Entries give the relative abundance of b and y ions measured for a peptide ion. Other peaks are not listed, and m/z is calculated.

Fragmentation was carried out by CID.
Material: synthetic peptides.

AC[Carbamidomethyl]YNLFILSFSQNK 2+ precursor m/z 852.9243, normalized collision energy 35
1083.583, 100 <y9>
623.315, 96 <y5>
823.431, 93 <y7>
710.347, 78 <y6>
1082.534, 65 <b9>
936.515, 55 <y8>
476.246, 52 <y4>
1229.602, 41 <b10>
995.502, 40 <b8>
882.418, 31 <b7>
817.406, 25 <y13(2+)>
622.265, 25 <b5>
769.334, 21 <b6>
1196.667, 17 <y10>
1310.710, 13 <y11>
1444.693, 13 <b12>
509.181, 11 <b4>
1473.774, 10 <y12>
542.295, 6 <y9(2+)>
389.214, 6 <y3>
1316.634, 4 <b11>
395.138, 4 <b3>
412.219, 2 <y7(2+)>
261.156, 1 <y2>

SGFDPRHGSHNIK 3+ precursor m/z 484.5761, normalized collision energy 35
523.286, 100 <y9(2+)>
407.156, 32 <b4>
654.334, 26 <y11(2+)>
580.800, 16 <y10(2+)>
653.308, 14 <b12(2+)>
682.845, 11 <y12(2+)>
596.766, 6 <b11(2+)>
655.352, 6 <y6>
292.129, 6 <b3>
399.188, 5 <b7(2+)>
396.709, 4 <y7(2+)>
328.180, 3 <y6(2+)>
260.197, 2 <y2>
427.699, 2 <b8(2+)>
598.331, 2 <y5>
474.760, 2 <y8(2+)>
539.744, 1 <b10(2+)>
660.310, 1 <b6>
145.061, 1 <b2>
471.215, 1 <b9(2+)>
511.299, 1 <y4>
797.369, 1 <b7>
147.113, 1 <y1>
792.411, 1 <y7>
374.240, 1 <y3>
504.209, 1 <b5>
256.153, 1 <y4(2+)>
330.659, 1 <b6(2+)>
854.390, 1 <b8>
941.422, 1 <b9>
1078.481, 1 <b10>

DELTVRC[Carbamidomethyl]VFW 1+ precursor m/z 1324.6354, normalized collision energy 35
1209.609, 100 <y9>
1080.566, 34 <y8>
1120.546, 12 <b9>
714.378, 5 <b6>
973.477, 3 <b8>
866.434, 3 <y6>
767.366, 3 <y5>
967.482, 2 <y7>
874.409, 2 <b7>
459.209, 1 <b4>
611.265, 1 <y4>
558.277, 1 <b5>
451.234, 1 <y3>

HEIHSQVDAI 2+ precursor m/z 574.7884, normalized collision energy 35
509.241, 100 <b9(2+)>
473.723, 82 <b8(2+)>
416.209, 12 <b7(2+)>
366.675, 9 <b6(2+)>
831.411, 8 <b7>
517.252, 6 <b4>
732.342, 6 <b6>
946.438, 3 <b8>
267.109, 3 <b2>
882.468, 2 <y8>
1017.475, 2 <b9>
604.284, 2 <b5>
632.325, 2 <y6>
380.193, 2 <b3>
769.384, 1 <y7>
203.139, 1 <y2>
1011.511, 1 <y9>
318.166, 1 <y3>
417.234, 1 <y4>
545.293, 1 <y5>
302.646, 1 <b5(2+)>
385.196, 1 <y7(2+)>
506.259, 1 <y9(2+)>

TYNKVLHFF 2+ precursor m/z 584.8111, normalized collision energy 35
563.298, 100 <y4>
502.272, 82 <b8(2+)>
904.504, 37 <y7>
856.468, 35 <b7>
452.756, 27 <y7(2+)>
313.155, 24 <y2>
450.214, 23 <y3>
1003.536, 20 <b8>
719.409, 19 <b6>
534.287, 18 <y8(2+)>
428.737, 17 <b7(2+)>
265.118, 14 <b2>
662.366, 12 <y5>
379.161, 9 <b3>
606.325, 8 <b5>
790.461, 8 <y6>
507.256, 6 <b4>
166.086, 5 <y1>
282.152, 1 <y4(2+)>
360.208, 1 <b6(2+)>
254.132, 1 <b4(2+)>
1067.567, 1 <y8>

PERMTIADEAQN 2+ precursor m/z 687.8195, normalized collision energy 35
621.793, 100 <b11(2+)>
914.440, 93 <b8>
728.376, 82 <b6>
1114.520, 81 <b10>
799.413, 79 <b7>
1043.483, 62 <b9>
557.763, 46 <b10(2+)>
522.245, 41 <b9(2+)>
647.263, 32 <y6>
457.724, 24 <b8(2+)>
615.292, 23 <b5>
383.204, 16 <b3>
1242.578, 16 <b11>
514.244, 13 <b4>
261.119, 13 <y2>
576.226, 12 <y5>
760.347, 10 <y7>
461.199, 9 <y4>
332.156, 9 <y3>
227.103, 7 <b2>
861.395, 7 <y8>
1148.536, 5 <y10>
992.435, 4 <y9>
639.293, 3 <y11(2+)>
400.210, 3 <b7(2+)>
364.692, 2 <b6(2+)>
1277.579, 1 <y11>

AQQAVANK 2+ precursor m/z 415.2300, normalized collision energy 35
630.357, 100 <y6>
328.162, 98 <b3>
399.199, 50 <b4>
379.711, 45 <y7(2+)>
200.103, 30 <b2>
502.298, 29 <y5>
569.304, 26 <b6>
498.267, 20 <b5>
332.193, 18 <y3>
251.653, 6 <y5(2+)>
261.156, 5 <y2>
431.261, 5 <y4>
147.113, 2 <y1>